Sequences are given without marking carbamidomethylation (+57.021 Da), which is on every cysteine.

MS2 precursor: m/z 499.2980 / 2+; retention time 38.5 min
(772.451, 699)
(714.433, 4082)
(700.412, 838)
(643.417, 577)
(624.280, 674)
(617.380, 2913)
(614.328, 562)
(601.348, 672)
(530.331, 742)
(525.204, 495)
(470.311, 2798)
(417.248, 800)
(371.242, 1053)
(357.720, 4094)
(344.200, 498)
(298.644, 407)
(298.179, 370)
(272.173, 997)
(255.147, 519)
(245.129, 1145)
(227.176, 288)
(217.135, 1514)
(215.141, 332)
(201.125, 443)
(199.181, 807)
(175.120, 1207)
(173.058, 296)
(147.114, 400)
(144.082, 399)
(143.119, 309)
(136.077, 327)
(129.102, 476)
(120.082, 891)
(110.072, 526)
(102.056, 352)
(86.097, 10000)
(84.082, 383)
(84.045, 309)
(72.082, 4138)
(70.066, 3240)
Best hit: none found
Neutral mass: 996.581 Da

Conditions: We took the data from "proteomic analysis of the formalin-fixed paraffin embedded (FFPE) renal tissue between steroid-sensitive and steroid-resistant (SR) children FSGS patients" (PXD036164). Taxonomy: Homo sapiens. The sample: material: kidney biopsy, formalin-fixed paraffin-embedded; clinical group: focal segmental glomerulosclerosis (children). Digestion protease: trypsin. Setup: Q Exactive HF, HCD.